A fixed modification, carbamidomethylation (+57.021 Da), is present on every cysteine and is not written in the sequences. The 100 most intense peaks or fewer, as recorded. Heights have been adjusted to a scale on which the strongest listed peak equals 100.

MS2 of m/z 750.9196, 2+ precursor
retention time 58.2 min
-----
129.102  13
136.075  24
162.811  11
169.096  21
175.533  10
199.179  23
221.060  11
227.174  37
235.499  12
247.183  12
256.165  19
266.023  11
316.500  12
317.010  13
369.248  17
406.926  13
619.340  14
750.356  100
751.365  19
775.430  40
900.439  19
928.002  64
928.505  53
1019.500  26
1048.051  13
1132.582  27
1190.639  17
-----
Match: LLAALDEPDGLFVK (prob. 90%)
Modified residues: none | Molecular formula: C70H113N15O21 | Calculated monoisotopic mass: 1499.8235 Da | Mass error: +0.7 ppm | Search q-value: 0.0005 | Observed mass: 1499.825 Da | Order not shown by the fragments: D6-E7, P8-K14
Assignments:
129.102 y1-18
199.179 a2
227.174 b2
256.165 internal LAA
369.248 b4
775.430 y7
1019.500 y9
1132.582 y10

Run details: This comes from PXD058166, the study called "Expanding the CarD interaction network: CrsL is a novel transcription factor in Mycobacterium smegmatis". Source organism: Mycolicibacterium smegmatis. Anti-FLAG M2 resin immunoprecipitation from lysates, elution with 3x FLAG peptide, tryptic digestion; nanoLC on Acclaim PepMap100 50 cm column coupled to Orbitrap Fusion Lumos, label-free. Peptides were produced with trypsin as the protease. Fragment spectra were generated by HCD and measured on Orbitrap Fusion Lumos.